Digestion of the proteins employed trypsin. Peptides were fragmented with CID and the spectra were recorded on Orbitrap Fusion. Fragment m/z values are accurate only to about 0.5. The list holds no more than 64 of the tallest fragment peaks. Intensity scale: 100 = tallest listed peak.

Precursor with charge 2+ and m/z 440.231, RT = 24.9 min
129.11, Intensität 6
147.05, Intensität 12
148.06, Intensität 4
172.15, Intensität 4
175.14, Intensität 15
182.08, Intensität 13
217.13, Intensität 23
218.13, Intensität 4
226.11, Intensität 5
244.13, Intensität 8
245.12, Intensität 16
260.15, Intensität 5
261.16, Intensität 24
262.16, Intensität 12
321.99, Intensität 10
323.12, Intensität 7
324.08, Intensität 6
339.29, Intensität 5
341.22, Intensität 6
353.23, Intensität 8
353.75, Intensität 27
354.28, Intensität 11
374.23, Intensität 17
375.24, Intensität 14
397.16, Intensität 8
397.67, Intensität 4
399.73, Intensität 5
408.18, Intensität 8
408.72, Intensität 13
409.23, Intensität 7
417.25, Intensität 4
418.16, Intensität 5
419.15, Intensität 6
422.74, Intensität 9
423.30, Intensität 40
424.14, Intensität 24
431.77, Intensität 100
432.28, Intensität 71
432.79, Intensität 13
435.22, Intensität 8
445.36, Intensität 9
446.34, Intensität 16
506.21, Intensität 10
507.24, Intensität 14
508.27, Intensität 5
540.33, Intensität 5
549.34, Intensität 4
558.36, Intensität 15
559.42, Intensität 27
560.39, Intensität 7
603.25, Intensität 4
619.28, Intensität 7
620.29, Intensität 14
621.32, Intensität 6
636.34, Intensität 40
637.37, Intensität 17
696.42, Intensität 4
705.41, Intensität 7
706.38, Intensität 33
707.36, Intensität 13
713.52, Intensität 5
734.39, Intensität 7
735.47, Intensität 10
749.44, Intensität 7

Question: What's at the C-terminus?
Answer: Residue: lysine (K).

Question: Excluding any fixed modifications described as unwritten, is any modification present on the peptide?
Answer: Yes, it carries oxidation on M3.

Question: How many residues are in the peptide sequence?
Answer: 8 residues in total.

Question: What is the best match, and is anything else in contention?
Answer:
1. SSM(ox)LALNK - 99%

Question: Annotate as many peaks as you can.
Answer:
261.16 → y2
374.23 → y3
558.36 → y5
175.14 → b2
147.05 → a2 or y1
321.99 → b3
506.21 → b5
445.36 → y4
435.22 → b4
244.13 → y2-17
353.23 → y6^2
619.28 → b6
129.11 → y1-18
540.33 → y5-18
417.25 → b4-18

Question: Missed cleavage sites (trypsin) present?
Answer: No site was missed.